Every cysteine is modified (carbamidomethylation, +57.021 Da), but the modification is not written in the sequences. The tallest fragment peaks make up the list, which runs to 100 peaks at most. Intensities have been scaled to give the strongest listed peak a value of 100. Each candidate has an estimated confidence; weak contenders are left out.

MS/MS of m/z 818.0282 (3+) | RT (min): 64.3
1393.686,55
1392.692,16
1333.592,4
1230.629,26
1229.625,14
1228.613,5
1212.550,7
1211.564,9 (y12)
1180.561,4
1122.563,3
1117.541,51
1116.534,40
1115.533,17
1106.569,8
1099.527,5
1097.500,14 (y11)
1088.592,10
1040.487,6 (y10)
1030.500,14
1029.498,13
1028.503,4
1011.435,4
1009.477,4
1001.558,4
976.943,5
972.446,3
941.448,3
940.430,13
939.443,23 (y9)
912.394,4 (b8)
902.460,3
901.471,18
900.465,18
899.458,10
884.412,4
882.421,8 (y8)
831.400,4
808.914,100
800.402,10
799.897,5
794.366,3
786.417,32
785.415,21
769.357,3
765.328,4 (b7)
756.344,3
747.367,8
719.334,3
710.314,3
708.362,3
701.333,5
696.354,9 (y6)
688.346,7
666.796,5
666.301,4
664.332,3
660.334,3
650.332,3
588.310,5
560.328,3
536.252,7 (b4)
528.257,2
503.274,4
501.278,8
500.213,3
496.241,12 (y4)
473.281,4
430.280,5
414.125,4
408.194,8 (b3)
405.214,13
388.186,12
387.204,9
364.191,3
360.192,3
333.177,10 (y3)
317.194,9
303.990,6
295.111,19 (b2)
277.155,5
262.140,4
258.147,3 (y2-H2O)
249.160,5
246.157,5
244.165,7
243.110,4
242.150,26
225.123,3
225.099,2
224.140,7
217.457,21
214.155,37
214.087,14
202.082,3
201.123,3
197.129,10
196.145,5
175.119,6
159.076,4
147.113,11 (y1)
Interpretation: FM[Oxidation]IQGGDFSNQNGTGGESIYGEK - highly likely
Modified residues: oxidation on M2; Elemental formula: C104H154N28O39S; Calculated monoisotopic mass: 2451.0649 Da; Mass error: -0.9 ppm; Matched intensity: 14%; Bonds covered: 14 of 22; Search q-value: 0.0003; Observed mass: 2451.063 Da; Residues the ladder does not order: F1-M2, G5-D7, S9-Q11, G16-E17, S18-I19, G21-E22

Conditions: Derived from Bos taurus. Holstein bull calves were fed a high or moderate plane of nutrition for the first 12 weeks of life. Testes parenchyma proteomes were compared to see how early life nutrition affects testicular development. Conditions of this sample: material: testes parenchyma. Digestion of the proteins employed trypsin. Tandem mass spectra were obtained on Q Exactive by means of HCD fragmentation.